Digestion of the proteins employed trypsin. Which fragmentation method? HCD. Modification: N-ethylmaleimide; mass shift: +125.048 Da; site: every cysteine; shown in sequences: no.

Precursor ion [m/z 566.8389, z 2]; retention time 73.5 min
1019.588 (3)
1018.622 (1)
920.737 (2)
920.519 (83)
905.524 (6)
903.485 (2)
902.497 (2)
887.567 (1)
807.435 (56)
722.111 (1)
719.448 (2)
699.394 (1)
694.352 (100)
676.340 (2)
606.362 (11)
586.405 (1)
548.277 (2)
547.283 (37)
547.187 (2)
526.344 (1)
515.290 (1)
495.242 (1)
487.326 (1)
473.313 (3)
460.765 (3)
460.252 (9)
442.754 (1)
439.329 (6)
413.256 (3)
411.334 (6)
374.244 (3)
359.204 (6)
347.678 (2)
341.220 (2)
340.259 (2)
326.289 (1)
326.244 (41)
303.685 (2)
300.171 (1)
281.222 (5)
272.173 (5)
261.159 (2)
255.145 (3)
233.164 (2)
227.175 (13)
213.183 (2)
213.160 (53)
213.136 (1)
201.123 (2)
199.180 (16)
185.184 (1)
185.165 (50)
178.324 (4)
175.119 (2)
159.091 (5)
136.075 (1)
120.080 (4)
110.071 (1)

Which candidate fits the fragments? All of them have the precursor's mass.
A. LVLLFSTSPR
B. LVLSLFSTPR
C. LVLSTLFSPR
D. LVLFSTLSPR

Answer: A
Number of matched b and y ions: 14 for A, 9 for B, 9 for C and 10 for D.

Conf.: 99%
Peak annotations:
120.080,F immonium
175.119,y1
185.165,a2
199.180,internal LL-28
213.160,b2
227.175,internal LL
233.164,internal LF-28
255.145,y2-17
261.159,internal LF
272.173,y2
326.244,b3
347.678,y6^2+
359.204,y3
374.244,internal LLF
411.334,a4
439.329,b4
460.252,y4
460.765,y8^2+
473.313,internal VLLF
547.283,y5
676.340,y6-18
694.352,y6
807.435,y7
920.519,y8
1019.588,y9